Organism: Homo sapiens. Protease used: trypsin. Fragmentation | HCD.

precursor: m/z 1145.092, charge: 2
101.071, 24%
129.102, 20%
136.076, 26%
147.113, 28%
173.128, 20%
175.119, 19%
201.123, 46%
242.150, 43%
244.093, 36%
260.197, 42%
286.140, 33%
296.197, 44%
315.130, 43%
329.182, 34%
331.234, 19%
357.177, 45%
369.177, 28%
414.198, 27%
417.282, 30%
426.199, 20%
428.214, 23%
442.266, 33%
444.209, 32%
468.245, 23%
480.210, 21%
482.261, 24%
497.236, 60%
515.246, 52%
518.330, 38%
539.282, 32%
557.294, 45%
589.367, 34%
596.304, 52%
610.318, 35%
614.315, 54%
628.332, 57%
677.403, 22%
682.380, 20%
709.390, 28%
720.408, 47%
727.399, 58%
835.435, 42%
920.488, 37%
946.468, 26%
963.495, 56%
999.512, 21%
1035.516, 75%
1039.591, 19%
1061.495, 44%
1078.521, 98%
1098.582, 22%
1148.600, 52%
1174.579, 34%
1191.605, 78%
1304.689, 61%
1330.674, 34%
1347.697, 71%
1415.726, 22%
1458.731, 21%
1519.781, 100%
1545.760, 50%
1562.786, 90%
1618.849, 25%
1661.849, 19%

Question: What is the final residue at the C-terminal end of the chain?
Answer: Lysine (K).

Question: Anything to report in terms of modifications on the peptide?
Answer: Affirmative: citrullination on R19.

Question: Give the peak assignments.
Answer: y1 147.113, y2 260.197, y3 417.282, y4 518.330, y5 589.367, y6 720.408, y7 835.435, y8 963.495, y9 1078.521, y10 1191.605, y10^2 596.304, y12 1347.697, y14 1562.786, y15 1661.849, b2 201.123, b4 442.266, b5 557.294, b6 628.332, b7 727.399, b10 999.512, b11 1098.582, y1-H2O 129.102, y8-NH3 946.468, y9-NH3 1061.495, y10-NH3 1174.579, y12-NH3 1330.674, y13-NH3 1458.731, y14-NH3 1545.760, b3-H2O 296.197, b5-H2O 539.282, b6-H2O 610.318, b7-H2O 709.390, a2 173.128, int(LQ) 242.150, int(QD) 244.093, int(DAV) 286.140, int(QDA) 315.130, int(SLQ) 329.182, int(LQD) 357.177, int(QDAV) 414.198, int(LQDA) 428.214, int(SLQD) 444.209, imm(Q) 101.071

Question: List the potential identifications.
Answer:
1) LSLQDAVSQGVIDQDMATR[Deamidated]LK - 0.99

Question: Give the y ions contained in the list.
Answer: y1, y2, y3, y4, y5, y6, y7, y8, y9, y10, y12, y14 and y15.